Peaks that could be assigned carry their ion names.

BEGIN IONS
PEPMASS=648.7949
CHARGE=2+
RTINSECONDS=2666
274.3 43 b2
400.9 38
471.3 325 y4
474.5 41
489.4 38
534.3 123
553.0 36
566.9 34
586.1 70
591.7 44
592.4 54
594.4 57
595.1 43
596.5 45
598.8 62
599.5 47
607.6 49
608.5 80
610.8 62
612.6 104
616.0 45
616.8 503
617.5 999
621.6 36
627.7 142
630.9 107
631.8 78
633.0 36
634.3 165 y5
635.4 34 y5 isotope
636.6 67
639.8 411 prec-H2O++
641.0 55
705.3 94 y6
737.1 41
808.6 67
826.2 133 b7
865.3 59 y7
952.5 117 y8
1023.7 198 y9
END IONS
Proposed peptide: IC[Carbamidomethyl]ASC[Carbamidomethyl]AYPQAR (confidence 99%)
Modifications: carbamidomethylation on C2 and carbamidomethylation on C5
Formula: C53H85N17O17S2
Protein: Ribosomal protein L37 (PAPYR_5387, A0ABQ8UJ75)
Species: Paratrimastix pyriformis
Residues whose order the peaks leave open: I1-C2, P8-R11

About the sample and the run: The specimen is from Paratrimastix pyriformis. Conditions of this sample: material: cells; tmt channels: differential centrifugation subcellular fractions (LOPIT). The sample was digested using trypsin. These are CID spectra acquired on Orbitrap Fusion. Fragment tolerance: 0.5 m/z.